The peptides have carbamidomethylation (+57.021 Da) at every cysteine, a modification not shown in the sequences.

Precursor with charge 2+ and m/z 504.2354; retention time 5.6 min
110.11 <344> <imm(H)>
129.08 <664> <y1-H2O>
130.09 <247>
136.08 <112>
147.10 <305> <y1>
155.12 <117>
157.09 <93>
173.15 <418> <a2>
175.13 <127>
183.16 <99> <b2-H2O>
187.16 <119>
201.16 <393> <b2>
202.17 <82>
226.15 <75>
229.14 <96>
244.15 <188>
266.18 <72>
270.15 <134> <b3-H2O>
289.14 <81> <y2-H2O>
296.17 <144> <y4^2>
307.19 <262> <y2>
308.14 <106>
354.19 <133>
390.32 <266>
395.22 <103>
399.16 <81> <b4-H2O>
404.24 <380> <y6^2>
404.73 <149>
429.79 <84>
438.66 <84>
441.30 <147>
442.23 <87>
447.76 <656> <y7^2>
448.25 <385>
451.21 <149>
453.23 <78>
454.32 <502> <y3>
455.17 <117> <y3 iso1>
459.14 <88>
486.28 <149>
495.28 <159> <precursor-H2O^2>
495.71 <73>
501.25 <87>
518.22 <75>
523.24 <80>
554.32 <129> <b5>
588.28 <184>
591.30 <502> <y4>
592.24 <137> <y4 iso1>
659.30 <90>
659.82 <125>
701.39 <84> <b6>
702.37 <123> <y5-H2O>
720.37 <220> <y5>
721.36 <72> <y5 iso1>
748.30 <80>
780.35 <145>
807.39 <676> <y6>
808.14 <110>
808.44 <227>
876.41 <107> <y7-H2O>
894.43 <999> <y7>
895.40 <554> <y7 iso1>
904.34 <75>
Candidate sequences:
1. LSSEHFCK, almost certain
Calculated monoisotopic mass: 1006.4542 Da | Taxon: Nitrosopumilus maritimus | Measured neutral mass: 1006.456 Da | Residues whose order the peaks leave open: none

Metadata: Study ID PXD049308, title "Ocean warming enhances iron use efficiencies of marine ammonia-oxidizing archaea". Derived from Nitrosopumilus maritimus SCM1. Proteolysis: trypsin. Spectra were acquired on Orbitrap Fusion. The fragment scans are low resolution (about ±0.5 m/z).